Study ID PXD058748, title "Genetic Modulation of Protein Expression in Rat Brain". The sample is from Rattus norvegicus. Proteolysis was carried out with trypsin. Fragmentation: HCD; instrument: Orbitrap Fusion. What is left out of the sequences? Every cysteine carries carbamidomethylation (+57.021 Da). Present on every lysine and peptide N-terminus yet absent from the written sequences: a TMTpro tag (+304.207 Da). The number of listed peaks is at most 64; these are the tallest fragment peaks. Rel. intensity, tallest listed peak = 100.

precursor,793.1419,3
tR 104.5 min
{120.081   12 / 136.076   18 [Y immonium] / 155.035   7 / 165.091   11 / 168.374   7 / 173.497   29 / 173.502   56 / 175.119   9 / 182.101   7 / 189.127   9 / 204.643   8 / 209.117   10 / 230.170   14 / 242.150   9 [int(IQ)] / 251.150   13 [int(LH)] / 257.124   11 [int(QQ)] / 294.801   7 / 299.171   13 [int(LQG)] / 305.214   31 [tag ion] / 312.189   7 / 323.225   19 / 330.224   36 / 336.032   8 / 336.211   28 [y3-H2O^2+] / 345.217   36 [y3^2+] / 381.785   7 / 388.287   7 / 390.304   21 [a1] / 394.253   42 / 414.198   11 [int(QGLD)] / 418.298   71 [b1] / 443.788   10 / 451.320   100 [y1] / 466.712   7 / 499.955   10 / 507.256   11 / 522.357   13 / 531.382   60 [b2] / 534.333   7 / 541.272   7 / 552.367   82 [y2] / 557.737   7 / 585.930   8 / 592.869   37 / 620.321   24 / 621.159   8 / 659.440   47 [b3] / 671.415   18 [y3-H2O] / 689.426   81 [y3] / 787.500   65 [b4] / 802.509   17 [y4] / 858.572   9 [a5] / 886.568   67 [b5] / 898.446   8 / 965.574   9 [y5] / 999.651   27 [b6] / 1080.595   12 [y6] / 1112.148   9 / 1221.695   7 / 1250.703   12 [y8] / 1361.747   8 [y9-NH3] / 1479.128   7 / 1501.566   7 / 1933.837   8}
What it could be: {"IIQQVLQGLDYLHTK": "99%"}
Modified residues: only the fixed ones
Formula: C97[13C]14H183N23[15N]4O29
Monoisotopic mass: 2376.4026 Da
Error: +0.5 ppm
Cleavages seen: 13 of 14
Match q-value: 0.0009
Measured neutral mass: 2376.404 Da